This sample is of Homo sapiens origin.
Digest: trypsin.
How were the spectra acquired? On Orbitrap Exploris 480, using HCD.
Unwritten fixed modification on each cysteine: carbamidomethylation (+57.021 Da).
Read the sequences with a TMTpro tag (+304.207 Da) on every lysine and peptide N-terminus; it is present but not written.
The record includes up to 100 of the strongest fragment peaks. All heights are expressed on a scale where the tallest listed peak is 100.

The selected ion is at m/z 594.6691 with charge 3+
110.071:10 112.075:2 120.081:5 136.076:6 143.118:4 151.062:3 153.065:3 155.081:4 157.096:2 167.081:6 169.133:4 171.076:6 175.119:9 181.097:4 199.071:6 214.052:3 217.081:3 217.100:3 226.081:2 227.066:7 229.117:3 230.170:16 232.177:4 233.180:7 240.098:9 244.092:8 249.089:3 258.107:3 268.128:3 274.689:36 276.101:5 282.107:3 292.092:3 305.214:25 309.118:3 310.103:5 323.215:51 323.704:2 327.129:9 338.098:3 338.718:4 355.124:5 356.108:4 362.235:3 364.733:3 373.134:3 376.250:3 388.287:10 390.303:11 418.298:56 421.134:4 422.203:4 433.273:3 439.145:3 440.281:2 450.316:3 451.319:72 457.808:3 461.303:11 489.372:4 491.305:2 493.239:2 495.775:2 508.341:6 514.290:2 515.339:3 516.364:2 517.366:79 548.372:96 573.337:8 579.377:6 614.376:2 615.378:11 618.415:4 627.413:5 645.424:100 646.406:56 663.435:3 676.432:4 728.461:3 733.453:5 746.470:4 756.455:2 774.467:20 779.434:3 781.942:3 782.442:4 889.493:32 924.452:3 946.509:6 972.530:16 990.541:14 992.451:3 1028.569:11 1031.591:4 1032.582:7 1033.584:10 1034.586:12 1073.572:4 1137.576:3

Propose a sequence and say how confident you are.
IVEQDTM[Oxidation]PPK 99%

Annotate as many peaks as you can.
451.319: y1; 548.372: y2; 274.689: y2++; 645.424: y3; 323.215: y3++; 418.298: b1; 517.366: b2; 646.406: b3; 774.467: b4; 889.493: b5; 990.541: b6; 1137.576: b7; 627.413: y3-H2O; 728.461: y4-CH4SO; 756.455: b4-H2O; 972.530: b6-H2O; 1073.572: b7-CH4SO; 390.303: a1; 489.372: a2; 618.415: a3; 746.470: a4; 573.337: precursor-CH4SO+++; 199.071: DT-H2O internal; 217.081: DT internal; 229.117: VE internal; 240.098: EQ-H2O internal; 244.092: QD internal; 249.089: TM[Oxidation] internal; 258.107: EQ internal; 355.124: EQD-H2O internal; 373.134: EQD internal; 305.214: cleaved tag

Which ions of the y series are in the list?
y1, y2 and y3.

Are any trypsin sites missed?
It has none.